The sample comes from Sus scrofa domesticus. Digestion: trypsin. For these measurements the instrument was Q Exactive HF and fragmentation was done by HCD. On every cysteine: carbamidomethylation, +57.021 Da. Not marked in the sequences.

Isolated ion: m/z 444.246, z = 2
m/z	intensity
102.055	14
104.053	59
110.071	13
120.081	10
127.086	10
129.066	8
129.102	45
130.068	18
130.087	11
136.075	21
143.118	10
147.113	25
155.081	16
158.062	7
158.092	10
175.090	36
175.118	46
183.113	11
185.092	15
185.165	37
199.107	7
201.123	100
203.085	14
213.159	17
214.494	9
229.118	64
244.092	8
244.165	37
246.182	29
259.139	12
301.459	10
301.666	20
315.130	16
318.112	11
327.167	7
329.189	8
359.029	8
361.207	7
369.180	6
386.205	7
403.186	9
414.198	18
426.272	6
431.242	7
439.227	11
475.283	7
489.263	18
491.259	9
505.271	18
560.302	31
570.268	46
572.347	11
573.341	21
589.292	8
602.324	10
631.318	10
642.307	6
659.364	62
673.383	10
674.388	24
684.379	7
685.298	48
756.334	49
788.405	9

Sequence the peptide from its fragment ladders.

The neutral mass is 886.477 Da for the 2+ precursor at m/z 444.246.

y series (read from the C-terminus; start 19.018, water plus a proton):
y1 147.113: +128.095 = K
y2 246.182: +99.069 = V
y3 361.207: +115.025 = D
y? 489.263: +128.056 = perhaps Q, or A + G (order unknown)
y? 560.302: +71.039 = A
y? 659.364: +99.062 = V
y? 788.405: +129.041 = E
Gap between the last y ion and the whole peptide (MH+): 99.08 = V

The b ladder begins at 1.007 (a proton) and is read from the N-terminus:
b2 229.118: +228.111 = perhaps D + L/I, or E + V, or M + P (order unknown)
b? 642.307: +413.189 = an open gap
Interval from the last b ion to the full peptide (MH+ less H2O): 227.17 = perhaps K + V (order unknown)

These steps get as far as VEVA{128.056}DVK, leaving the gaps open.

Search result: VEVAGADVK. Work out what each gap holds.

128.056 = GA (calculated 128.059)
Total: 886.476 Da calculated, 886.477 Da from the precursor.

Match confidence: very strong, 99%
Assignments:
ion	m/z
Imm-E	102.055
y1-18	129.102
y1-17	130.087
y1	147.113
a2	201.123
b2	229.118
internal-GAD	244.092
y2	246.182
internal-AGAD	315.130
y3	361.207
y8-17^2	386.205
y5	489.263
y6	560.302
b7	642.307
y7	659.364
y8	788.405